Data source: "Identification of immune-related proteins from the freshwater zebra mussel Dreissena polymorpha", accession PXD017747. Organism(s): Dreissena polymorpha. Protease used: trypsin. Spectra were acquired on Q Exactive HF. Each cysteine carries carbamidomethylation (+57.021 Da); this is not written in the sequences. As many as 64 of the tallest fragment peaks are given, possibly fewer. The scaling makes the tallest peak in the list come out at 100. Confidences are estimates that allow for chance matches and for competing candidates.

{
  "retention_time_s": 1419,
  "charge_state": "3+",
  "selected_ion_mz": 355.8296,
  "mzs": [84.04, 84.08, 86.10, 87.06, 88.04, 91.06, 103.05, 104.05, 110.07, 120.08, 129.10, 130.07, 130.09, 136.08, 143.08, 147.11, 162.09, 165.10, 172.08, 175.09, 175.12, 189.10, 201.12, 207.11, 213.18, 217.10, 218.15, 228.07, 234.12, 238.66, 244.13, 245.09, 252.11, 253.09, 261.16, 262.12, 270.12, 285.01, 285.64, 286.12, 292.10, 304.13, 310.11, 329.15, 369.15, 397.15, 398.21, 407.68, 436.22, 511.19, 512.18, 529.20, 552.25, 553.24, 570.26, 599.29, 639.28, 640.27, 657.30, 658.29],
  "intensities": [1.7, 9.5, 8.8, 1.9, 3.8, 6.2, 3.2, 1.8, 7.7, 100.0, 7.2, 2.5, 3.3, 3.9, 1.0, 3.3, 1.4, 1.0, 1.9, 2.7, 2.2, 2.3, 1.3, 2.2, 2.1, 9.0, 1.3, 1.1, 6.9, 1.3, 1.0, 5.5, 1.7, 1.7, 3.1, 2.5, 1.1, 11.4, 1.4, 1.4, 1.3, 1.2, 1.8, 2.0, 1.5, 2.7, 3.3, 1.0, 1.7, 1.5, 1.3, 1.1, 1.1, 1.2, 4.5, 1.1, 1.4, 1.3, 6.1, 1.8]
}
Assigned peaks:
mz,ion
84.08,K-17 immonium
87.06,N immonium
88.04,D immonium
110.07,H immonium
120.08,F immonium
129.10,y1-18
130.09,y1-17
147.11,y1
234.12,a2
244.13,y2-17
245.09,b2-17
252.11,int(HN)
253.09,int(DH)
261.16,y2
262.12,b2
285.64,y5^2
310.11,int(GDH)
329.15,y6^2
397.15,int(SGDH)
398.21,y3
552.25,y5-18
553.24,b5
570.26,y5
639.28,y6-18
640.27,y6-17
657.30,y6
Best match: FNFSGDHNK, 99%
Modified residues: none
Monoisotopic mass: 1064.4676 Da
Mass error: -0.5 ppm
Share of listed intensity explained: 68%
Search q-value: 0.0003
Protein: Galectin (DPMN_087445, A0A9D4KU84)
Species: Dreissena polymorpha
Precursor neutral mass: 1064.467 Da
Residues the ladder does not order: F1-N2